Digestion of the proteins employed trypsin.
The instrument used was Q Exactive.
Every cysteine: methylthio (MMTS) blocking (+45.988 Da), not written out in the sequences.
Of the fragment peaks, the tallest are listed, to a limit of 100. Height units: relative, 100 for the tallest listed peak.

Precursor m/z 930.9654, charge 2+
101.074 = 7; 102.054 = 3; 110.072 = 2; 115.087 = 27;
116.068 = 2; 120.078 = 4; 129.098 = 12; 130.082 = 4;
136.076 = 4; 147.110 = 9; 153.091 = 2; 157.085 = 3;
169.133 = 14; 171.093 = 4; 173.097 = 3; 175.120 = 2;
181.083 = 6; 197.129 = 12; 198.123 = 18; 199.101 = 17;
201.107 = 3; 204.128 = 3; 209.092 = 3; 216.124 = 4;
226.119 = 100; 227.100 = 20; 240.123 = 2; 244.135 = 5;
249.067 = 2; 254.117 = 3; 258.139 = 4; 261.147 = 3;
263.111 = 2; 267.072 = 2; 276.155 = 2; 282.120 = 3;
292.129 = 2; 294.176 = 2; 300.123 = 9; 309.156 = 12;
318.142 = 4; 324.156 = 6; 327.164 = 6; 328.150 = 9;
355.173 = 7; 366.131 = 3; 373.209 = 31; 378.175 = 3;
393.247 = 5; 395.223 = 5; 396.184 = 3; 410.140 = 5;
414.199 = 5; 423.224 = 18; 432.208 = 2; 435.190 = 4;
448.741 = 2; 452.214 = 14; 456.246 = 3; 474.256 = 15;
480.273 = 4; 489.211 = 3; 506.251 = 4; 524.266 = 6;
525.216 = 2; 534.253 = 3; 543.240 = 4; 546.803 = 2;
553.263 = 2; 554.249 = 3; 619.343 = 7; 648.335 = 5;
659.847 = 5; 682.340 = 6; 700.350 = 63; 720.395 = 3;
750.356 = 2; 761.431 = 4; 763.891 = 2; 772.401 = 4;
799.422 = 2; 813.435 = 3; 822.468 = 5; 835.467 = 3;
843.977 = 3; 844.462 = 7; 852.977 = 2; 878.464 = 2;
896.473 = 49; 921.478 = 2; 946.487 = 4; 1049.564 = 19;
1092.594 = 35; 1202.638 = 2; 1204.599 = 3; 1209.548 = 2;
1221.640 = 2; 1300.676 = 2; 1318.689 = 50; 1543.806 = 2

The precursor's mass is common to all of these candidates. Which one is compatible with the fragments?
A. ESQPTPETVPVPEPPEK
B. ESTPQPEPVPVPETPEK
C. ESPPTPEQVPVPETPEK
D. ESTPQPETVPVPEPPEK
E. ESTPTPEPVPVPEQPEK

Option B, ESTPQPEPVPVPETPEK.

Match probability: 0.99
Fragment annotation:
102.054: a(1)
147.110: y(1)
276.155: y(2)
300.123: b(3)-H2O
309.156: int. TPQ-H2O
324.156: int. PEP
327.164: int. TPQ
328.150: int. PET
373.209: y(3)
393.247: int. PVPV
414.199: int. STPQ
423.224: int. PEPV
448.741: y(8)(2+)
452.214: int. PQPE
456.246: y(4)-H2O
474.256: y(4)
543.240: b(5)
546.803: y(10)(2+)
554.249: int. PETPE
619.343: int. PEPVPV
648.335: int. PQPEPV
659.847: y(12)(2+)
682.340: y(6)-H2O
700.350: y(6)
763.891: y(14)-NH3(2+)
772.401: y(14)(2+)
799.422: y(7)
878.464: y(8)-H2O
896.473: y(8)
1092.594: y(10)
1204.599: y(11)-NH3
1221.640: y(11)
1300.676: y(12)-H2O
1318.689: y(12)
1543.806: y(14)